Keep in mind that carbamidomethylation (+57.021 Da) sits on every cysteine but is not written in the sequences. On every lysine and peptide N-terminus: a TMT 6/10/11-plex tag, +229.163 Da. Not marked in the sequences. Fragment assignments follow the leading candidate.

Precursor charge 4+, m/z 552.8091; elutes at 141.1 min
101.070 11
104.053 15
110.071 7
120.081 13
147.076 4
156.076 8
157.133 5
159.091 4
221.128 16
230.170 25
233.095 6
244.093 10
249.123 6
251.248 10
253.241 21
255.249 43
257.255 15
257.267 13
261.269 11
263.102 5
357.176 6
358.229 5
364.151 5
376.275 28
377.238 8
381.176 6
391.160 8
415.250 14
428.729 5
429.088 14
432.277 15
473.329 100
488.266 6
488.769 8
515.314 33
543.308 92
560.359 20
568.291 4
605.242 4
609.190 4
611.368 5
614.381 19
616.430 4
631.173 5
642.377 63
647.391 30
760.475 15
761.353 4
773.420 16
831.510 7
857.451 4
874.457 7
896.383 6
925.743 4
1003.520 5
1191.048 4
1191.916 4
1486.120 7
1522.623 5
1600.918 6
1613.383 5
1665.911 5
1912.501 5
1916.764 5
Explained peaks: 376.275 is y1, 473.329 is y2, 560.359 is y3, 647.391 is y4, 760.475 is y5, 831.510 is y6, 1665.911 is y13, 358.229 is b2, 415.250 is b3, 543.308 is b4, 642.377 is b5, 773.420 is b6, 874.457 is b7, 1003.520 is b8-H2O, 515.314 is a4, 614.381 is a5, 221.128 is internal TF-CO, 233.095 is internal MT, 244.093 is internal DQ, 249.123 is internal TF, 263.102 is internal FD, 357.176 is internal DQL, 364.151 is internal TFD, 391.160 is internal FDQ, 101.070 is immonium Q, 104.053 is immonium M, 120.081 is immonium F, 230.170 is intact tag
Best candidate: AGGQVMTFDQLALSSPK (confident, 99%)
PTMs: only the fixed ones; Formula: C92[13C]8H164N22[15N]2O29S; Theoretical neutral mass: 2207.2026 Da; Mass error: +2.1 ppm; Backbone bonds with an ion: 12 of 16; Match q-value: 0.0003; Measured neutral mass: 2207.207 Da

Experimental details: The sample was obtained from Cyprinodon variegatus. The sample: run type: fraction series; material: liver; sex: male; TMT mix: 5 ethinyl estradiol 100 ng/L pools and 5 solvent control (DMSO) pools; time: 7 days exposure. Protease: trypsin. Mass spectrometer: LTQ Orbitrap Elite.